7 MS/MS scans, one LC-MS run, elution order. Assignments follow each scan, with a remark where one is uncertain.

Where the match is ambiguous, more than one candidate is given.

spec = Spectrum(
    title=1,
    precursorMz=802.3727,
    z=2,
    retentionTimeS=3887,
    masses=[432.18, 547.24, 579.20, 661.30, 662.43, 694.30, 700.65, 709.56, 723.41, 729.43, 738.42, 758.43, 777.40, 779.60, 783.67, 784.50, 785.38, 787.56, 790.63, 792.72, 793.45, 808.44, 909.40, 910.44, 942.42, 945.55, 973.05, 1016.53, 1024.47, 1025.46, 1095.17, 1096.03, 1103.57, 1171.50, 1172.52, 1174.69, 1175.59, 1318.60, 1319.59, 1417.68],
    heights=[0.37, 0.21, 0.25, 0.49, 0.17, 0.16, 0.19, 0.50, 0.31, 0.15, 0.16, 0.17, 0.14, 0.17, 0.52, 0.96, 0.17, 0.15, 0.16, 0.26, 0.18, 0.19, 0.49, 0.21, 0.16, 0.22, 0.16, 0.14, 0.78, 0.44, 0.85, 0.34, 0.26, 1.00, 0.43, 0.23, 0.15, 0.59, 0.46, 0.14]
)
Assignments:
547.24,y5
661.30,y6 +N
808.44,y7 +F
909.40,y8 +T
1024.47,y9 +D
1171.50,y10 +F
1318.60,y11 +F
1417.68,y12 +V
709.56,y12 2+
579.20,b5
694.30,b6 +D
942.42,b8 +TF
777.40,b7-H2O
432.18,y4 or b4
792.72,parent-H2O 2+
662.43,y6 isotope
910.44,y8 isotope
1025.46,y9 isotope
1172.52,y10 isotope
1319.59,y11 isotope
Top hit: GQVFFDTFNDGSLR picked at isotope +1
Certainty: 75%
Alternatives: GQ[Deamidated]VFFDTFNDGSLR (prob. 5%); GQVFFDTFN[Deamidated]DGSLR (prob. 5%)

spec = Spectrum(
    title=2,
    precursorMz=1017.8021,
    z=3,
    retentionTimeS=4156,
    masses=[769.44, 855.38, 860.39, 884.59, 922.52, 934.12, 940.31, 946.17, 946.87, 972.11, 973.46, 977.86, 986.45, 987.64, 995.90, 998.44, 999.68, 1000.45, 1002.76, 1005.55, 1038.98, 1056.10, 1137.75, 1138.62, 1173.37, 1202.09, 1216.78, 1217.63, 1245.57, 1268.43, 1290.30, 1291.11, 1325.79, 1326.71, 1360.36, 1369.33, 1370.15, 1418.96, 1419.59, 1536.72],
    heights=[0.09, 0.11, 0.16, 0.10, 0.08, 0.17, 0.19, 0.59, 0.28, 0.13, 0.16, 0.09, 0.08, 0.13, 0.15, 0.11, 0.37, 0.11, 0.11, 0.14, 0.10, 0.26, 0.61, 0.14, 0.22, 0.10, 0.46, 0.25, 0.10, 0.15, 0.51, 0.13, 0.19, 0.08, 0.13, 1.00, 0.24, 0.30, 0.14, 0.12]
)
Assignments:
1002.76,y8
855.38,y14 2+
934.12,y16 2+ +SA
998.44,y17 2+ +E
1056.10,y18 2+ +D
1137.75,y19 2+ +Y
1173.37,y20 2+ +A
1216.78,y21 2+ +S
1290.30,y22 2+ +M[Oxidation]
1325.79,y23 2+ +A
1369.33,y24 2+ +S
1418.96,y25 2+ +V
946.17,y25 3+
922.52,b9-H2O
Top hit: TLVSAM[Oxidation]SAYDESADFEDVTDREVNLEK picked at isotope +1
Certainty: 70%
Alternatives: TLVSSMSAYDESADFEDVTDREVNLEK picked at isotope +1 (prob. 20%)
More than one peptide fits the precursor and some of the fragments.

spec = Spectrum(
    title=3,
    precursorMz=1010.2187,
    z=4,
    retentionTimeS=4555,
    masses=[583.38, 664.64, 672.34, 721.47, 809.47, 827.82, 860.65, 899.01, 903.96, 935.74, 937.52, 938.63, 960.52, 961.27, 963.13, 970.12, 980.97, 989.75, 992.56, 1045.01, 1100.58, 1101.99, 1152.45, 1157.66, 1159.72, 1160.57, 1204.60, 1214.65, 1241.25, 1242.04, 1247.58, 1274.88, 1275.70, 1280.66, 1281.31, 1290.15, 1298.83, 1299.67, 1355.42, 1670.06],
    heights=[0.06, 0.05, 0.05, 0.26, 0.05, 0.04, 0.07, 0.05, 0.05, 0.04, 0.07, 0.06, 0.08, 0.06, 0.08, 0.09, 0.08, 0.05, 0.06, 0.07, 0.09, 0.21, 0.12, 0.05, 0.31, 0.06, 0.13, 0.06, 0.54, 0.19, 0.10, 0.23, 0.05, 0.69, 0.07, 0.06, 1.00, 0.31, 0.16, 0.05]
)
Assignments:
963.13,y18 2+
1101.99,y20 2+ +DY
1159.72,y21 2+ +D
1241.25,y22 2+ +Y
827.82,y22 3+
1298.83,y23 2+ +D
1355.42,y24 2+ +L
903.96,y24 3+
1152.45,y31 3+
1204.60,y32 3+ +R
1247.58,y33 3+ +E
1280.66,y34 3+ +V
583.38,b5
809.47,b7 +PE
1100.58,b9 +QY
1157.66,b10 +G
1214.65,b11 +G
721.47,b13 2+ +NL
Top hit: VVVERPEQYGGNLDYDDYETLEADLESGELHPADAK picked at isotope +1
Certainty: 70%

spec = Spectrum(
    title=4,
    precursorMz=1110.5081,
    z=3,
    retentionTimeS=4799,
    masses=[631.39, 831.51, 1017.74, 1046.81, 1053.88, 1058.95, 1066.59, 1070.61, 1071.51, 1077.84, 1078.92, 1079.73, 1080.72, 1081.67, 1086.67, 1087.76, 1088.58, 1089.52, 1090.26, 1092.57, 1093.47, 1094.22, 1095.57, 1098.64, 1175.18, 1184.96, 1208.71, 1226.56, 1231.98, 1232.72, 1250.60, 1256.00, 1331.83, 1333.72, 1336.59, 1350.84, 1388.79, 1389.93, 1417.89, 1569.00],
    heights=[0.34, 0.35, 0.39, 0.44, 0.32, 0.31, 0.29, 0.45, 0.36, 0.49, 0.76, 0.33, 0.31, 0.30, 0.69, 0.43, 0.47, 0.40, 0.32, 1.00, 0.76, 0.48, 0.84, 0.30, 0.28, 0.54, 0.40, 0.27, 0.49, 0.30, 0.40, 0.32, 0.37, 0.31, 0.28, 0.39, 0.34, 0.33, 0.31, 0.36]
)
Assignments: no assignments
Top hit: none found

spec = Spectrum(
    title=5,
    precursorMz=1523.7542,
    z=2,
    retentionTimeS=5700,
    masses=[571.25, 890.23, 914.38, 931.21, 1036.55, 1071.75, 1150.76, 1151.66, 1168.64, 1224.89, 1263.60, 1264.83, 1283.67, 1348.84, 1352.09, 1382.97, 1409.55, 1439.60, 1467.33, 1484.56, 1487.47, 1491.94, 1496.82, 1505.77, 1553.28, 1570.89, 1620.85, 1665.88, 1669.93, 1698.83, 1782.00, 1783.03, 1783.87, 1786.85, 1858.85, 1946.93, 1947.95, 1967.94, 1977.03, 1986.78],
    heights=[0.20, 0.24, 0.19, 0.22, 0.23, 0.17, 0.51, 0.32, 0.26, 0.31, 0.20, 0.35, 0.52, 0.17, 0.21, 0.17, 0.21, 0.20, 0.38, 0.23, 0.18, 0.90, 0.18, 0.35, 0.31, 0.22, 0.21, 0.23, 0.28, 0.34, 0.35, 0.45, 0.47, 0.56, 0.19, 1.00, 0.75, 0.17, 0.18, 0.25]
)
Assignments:
1168.64,y10
1283.67,y11 +D
1570.89,y14 +STV
1698.83,y15 +Q
1967.94,y18-H2O
1382.97,y26 2+ or y12
Top hit: LPAFSIDASASSISQSTVDTEETFTVSVR picked at isotope +1
Certainty: 75%
Alternatives: LPAFSIDASASSISQ[Deamidated]STVDTEETFTVSVR (prob. 10%)
Either deamidation, or the instrument picked a heavier isotope.
Protein's organism: Haloferax volcanii

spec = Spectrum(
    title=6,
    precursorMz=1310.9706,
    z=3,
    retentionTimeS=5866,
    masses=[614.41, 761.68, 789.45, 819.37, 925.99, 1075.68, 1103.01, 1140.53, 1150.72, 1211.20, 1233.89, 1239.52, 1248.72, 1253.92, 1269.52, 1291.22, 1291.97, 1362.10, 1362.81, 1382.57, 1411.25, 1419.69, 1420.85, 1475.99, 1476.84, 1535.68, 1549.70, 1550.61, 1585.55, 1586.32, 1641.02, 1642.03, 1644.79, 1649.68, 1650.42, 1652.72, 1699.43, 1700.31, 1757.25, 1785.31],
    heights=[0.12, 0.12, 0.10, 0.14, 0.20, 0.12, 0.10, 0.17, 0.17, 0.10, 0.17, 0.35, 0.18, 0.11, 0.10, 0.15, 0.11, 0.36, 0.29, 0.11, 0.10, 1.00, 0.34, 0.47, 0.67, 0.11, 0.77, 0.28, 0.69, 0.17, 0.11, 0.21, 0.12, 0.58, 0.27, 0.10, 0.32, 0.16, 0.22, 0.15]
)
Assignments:
1150.72,y11
1253.92,y24 2+
1362.10,y26 2+ +SE
1475.99,y28 2+ +LD
1549.70,y29 2+ +F
1649.68,y31 2+ +EA
1233.89,b23 2+
614.41,b6-H2O
1535.68,b14-NH3
Top hit: DVFGNVEAFLDSEEVSDLIGSELELAFADSPSDVGKK picked at isotope +2
Certainty: 55%

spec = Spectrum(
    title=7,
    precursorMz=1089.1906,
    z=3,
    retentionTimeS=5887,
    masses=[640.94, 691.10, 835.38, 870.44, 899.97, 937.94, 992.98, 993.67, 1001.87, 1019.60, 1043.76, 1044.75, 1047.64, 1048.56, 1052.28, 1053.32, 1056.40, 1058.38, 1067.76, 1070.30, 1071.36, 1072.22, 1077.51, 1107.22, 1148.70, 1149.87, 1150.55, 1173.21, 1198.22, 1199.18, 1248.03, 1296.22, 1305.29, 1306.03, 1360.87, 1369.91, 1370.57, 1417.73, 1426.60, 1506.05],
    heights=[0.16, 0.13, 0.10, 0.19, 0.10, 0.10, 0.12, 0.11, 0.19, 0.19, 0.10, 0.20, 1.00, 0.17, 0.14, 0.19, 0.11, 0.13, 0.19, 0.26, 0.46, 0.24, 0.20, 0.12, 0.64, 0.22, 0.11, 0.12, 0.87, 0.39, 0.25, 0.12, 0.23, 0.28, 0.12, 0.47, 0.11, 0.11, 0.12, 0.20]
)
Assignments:
1047.64,y19 2+
1148.70,y21 2+ +TT
1198.22,y22 2+ +V
1248.03,y23 2+ +V
1305.29,y24 2+ +D
1369.91,y25 2+ +E
1426.60,y26 2+ +L
870.44,b9
1296.22,y24-H2O 2+
Top hit: ALAGTLEDVVTTGADDAEITLEFVHDGGEYR picked at isotope +1
Certainty: 90%
Calculated mass: 3263.5470 Da; Bonds covered: 7 of 30

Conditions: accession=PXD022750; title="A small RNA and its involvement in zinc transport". Species sampled: Haloferax volcanii. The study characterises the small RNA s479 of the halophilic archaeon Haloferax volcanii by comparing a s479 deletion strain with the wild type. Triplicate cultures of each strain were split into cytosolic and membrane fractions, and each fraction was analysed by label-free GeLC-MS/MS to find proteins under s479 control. Experimental condition: strain: H66; genotype: wild type; material: cells; extract: cytosolic fraction; medium: Hv-Ca medium with uracil; time: exponential phase (OD650 0.6-0.74). Cleavage enzyme: trypsin. Recorded with CID fragmentation (instrument: LTQ Orbitrap Velos). Fragments were measured at unit resolution, so match them within 0.5 m/z.